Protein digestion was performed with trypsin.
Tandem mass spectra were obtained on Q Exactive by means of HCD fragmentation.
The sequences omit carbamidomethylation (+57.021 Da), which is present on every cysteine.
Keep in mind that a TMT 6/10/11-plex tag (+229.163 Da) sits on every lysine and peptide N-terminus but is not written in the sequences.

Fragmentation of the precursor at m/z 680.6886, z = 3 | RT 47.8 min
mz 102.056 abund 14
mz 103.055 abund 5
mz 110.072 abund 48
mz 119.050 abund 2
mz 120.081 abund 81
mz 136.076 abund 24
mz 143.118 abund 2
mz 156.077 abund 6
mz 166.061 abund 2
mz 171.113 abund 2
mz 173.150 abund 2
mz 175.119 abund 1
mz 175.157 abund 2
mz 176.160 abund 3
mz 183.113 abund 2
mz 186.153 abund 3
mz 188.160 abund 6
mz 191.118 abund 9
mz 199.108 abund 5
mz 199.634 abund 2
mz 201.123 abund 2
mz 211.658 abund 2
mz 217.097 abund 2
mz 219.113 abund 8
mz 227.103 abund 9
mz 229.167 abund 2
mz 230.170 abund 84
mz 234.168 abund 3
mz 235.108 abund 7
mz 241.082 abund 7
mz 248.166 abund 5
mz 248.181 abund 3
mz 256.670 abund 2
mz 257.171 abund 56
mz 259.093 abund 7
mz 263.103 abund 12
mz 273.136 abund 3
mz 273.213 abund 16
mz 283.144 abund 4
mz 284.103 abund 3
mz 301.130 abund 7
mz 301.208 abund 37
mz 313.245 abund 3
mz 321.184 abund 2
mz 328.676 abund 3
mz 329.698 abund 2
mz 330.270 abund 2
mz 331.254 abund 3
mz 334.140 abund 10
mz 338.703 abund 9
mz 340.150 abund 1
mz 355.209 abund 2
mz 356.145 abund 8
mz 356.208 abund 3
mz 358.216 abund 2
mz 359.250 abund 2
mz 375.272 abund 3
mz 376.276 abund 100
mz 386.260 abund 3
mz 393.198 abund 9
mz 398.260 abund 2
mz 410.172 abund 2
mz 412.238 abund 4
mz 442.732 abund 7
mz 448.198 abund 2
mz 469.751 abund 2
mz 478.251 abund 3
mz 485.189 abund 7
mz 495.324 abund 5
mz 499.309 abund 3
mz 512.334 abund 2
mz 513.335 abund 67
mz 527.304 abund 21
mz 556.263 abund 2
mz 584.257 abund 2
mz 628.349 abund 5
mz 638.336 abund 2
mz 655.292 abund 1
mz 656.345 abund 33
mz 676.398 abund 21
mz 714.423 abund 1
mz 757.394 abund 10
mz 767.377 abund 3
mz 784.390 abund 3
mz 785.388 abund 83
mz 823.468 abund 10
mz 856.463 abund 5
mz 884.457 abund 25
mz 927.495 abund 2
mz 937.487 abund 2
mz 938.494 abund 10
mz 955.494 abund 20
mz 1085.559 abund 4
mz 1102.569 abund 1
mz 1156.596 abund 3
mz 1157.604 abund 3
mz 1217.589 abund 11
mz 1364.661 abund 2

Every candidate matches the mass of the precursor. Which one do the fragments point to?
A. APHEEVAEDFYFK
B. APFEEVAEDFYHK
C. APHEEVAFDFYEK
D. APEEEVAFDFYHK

The answer is D, APEEEVAFDFYHK. Counting the matched b and y ions gives 3 for A, 14 for B, 3 for C and 21 for D.

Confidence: 0.99
Peak labels:
y1	376.28
whole tag	230.17
b5	785.39
immonium F	120.08
y2	513.34
y2(2+)	257.17
immonium H	110.07
b1	301.21
b4	656.35
b6	884.46
immonium Y	136.08
b3	527.30
y3	676.40
b7	955.49
a1	273.21
immonium E	102.06
int(FD)	263.10
b9	1217.59
y4	823.47
a5	757.39
y5	938.49
int(AFD)	334.14
int(AF-CO)	191.12
y3(2+)	338.70
int(PE)	227.10
int(PEE)	356.15
int(AF)	219.11
int(FD-CO)	235.11
int(PEEE)	485.19
int(YH)	301.13
int(EE-H2O)	241.08
int(EE)	259.09
a6	856.46
a4	628.35
y2-H2O	495.32
int(PE-CO)	199.11
y6	1085.56
y4(2+)	412.24
a3	499.31
b5-H2O	767.38
y7 isotope	1157.60
int(YH-CO)	273.14
y7	1156.60
y1-NH3	359.25
b2	398.26
int(PEEEV)	584.26
int(VA)	171.11
a7	927.50
b10	1364.66
b7-H2O	937.49
int(VA-CO)	143.12
int(FDF)	410.17
b4-H2O	638.34
y5(2+)	469.75
int(FYH)	448.20
int(PEEEVA)	655.29
b8	1102.57